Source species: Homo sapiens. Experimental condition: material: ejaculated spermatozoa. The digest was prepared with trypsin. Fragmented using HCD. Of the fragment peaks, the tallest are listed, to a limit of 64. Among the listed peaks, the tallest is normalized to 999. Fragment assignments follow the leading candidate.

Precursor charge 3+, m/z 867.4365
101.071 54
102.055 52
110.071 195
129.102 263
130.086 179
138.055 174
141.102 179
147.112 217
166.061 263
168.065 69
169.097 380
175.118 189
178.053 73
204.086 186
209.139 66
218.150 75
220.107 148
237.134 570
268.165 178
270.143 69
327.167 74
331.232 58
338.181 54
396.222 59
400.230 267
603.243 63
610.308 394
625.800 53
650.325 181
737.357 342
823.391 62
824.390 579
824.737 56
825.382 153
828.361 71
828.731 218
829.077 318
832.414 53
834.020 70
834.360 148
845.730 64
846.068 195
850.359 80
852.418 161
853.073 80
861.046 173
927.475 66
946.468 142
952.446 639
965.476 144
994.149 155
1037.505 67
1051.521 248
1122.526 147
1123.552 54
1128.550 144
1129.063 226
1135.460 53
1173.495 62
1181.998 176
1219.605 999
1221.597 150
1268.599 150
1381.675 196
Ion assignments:
y1: 175.118
y3: 400.230
y5: 650.325
y6: 737.357
y7: 824.390
y8: 952.446
y9: 1051.521
y11: 1219.605
y11 2+: 610.308
b13: 1268.599
b2-H2O: 169.097
b3-H2O: 270.143
b4-H2O: 327.167
b13-H2O 2+: 625.800
internal-PAV: 268.165
internal-PAVQ: 396.222
immonium Q: 101.071
immonium E: 102.055
Candidate peptides:
  VSTGPGPADQKTEIPAVQSSSYPQR, 90%
PTMs: none
Formula: C111H178N32O40
Precursor error: -0.1 ppm
Backbone bonds with an ion: 9 of 24
Protein: Centrosome-associated protein ALMS1 (ALMS1, Q8TCU4)
Position in protein: 1029-1053
Neutral mass: 2599.288 Da
Order not fixed by the main ion series: V1-E13, P15-A16, S21-Y22, P23-Q24